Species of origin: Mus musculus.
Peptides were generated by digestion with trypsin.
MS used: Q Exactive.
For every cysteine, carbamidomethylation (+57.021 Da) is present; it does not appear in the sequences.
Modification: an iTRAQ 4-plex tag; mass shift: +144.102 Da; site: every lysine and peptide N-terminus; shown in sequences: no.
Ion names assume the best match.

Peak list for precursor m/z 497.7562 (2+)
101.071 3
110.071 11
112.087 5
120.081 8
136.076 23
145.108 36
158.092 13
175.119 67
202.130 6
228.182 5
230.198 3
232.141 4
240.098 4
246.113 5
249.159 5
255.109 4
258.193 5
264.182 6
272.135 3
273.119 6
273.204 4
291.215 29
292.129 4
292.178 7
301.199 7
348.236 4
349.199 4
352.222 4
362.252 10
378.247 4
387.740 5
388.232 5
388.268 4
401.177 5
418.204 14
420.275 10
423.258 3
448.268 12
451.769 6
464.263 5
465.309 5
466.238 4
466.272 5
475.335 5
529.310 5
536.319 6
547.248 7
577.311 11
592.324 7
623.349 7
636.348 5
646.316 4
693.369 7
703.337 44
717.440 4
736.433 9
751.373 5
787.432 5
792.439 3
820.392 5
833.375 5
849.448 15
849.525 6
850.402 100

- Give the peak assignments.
  175.119 = y1 +R, 418.204 = y3 +QD, 547.248 = y4 +E, 646.316 = y5 +V, 703.337 = y6 +G, 292.178 = b1 +F, 349.199 = b2 +G, 448.268 = b3 +V, 577.311 = b4 +E, 820.392 = b6 +QD, 158.092 = y1-NH3, 272.135 = y2-H2O, 273.119 = y2-NH3, 401.177 = y3-NH3, 264.182 = a1, 420.275 = a3, 101.071 = imm Q, 112.087 = imm R-NH3, 120.081 = imm F, 145.108 = cleaved tag

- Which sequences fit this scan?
  FGVEQDR - 0.99

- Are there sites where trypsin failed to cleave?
  None present.

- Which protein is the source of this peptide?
  Src substrate cortactin (Cttn, Q60598), residues 88 to 94.